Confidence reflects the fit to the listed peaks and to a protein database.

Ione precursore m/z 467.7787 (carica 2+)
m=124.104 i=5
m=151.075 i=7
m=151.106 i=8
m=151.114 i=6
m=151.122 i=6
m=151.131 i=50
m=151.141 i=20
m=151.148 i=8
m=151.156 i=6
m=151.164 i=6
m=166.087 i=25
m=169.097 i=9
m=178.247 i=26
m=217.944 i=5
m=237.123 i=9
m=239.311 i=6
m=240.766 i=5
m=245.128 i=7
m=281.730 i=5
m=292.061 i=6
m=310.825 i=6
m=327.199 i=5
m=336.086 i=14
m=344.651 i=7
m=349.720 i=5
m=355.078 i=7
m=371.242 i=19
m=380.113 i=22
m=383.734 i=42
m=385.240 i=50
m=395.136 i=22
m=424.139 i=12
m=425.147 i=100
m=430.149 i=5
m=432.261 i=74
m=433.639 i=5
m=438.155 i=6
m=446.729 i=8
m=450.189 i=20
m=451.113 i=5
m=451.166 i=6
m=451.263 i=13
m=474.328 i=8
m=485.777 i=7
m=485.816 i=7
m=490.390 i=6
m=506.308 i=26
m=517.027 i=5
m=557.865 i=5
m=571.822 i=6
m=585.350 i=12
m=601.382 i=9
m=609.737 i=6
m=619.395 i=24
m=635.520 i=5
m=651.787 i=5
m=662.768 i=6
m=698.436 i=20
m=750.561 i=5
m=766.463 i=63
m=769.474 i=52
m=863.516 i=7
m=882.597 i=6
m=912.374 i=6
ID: APFLRIAF [almost certain, 99%]
PTMs: none | Chemical formula: C47H71N11O9 | Monoisotopic mass: 933.5436 Da | Explained intensity: 44% | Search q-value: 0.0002 | Protein: Protein kinase C delta type (PRKCD, Q05655) | Location: 2-9 | Observed mass: 933.543 Da | Stretches of unproven order: none
Identified fragments:
m=124.104 i=5 "?"
m=151.075 i=7 "?"
m=151.106 i=8 "?"
m=151.114 i=6 "?"
m=151.122 i=6 "?"
m=151.131 i=50 "?"
m=151.141 i=20 "?"
m=151.148 i=8 "?"
m=151.156 i=6 "?"
m=151.164 i=6 "?"
m=166.087 i=25 "y1"
m=169.097 i=9 "b2"
m=178.247 i=26 "?"
m=217.944 i=5 "?"
m=237.123 i=9 "y2"
m=239.311 i=6 "?"
m=240.766 i=5 "?"
m=245.128 i=7 "internal PF"
m=281.730 i=5 "?"
m=292.061 i=6 "?"
m=310.825 i=6 "?"
m=327.199 i=5 "?"
m=336.086 i=14 "?"
m=344.651 i=7 "?"
m=349.720 i=5 "b6++"
m=355.078 i=7 "?"
m=371.242 i=19 "?"
m=380.113 i=22 "?"
m=383.734 i=42 "y6++"
m=385.240 i=50 "b7++"
m=395.136 i=22 "?"
m=424.139 i=12 "?"
m=425.147 i=100 "?"
m=430.149 i=5 "?"
m=432.261 i=74 "y7++"
m=433.639 i=5 "?"
m=438.155 i=6 "?"
m=446.729 i=8 "?"
m=450.189 i=20 "?"
m=451.113 i=5 "?"
m=451.166 i=6 "?"
m=451.263 i=13 "?"
m=474.328 i=8 "?"
m=485.777 i=7 "?"
m=485.816 i=7 "?"
m=490.390 i=6 "?"
m=506.308 i=26 "y4"
m=517.027 i=5 "?"
m=557.865 i=5 "?"
m=571.822 i=6 "?"
m=585.350 i=12 "b5"
m=601.382 i=9 "?"
m=609.737 i=6 "?"
m=619.395 i=24 "y5"
m=635.520 i=5 "?"
m=651.787 i=5 "?"
m=662.768 i=6 "?"
m=698.436 i=20 "b6"
m=750.561 i=5 "?"
m=766.463 i=63 "y6"
m=769.474 i=52 "b7"
m=863.516 i=7 "y7"
m=882.597 i=6 "?"
m=912.374 i=6 "?"

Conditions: The sample under study is from Homo sapiens. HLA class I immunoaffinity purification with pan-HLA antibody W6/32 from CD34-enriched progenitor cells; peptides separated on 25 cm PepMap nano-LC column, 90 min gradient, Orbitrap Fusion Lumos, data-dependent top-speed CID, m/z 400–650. Sample details: material: CD34-enriched hematopoietic progenitor cells from mobilized blood; clinical group: benign (no hematological malignancy); extract: HLA class I peptides (W6/32 immunoaffinity); method: nano-LC-MS/MS, Orbitrap Fusion Lumos, CID, positive. Take into account that no protease digestion was applied to these peptides. The fragmentation method was CID.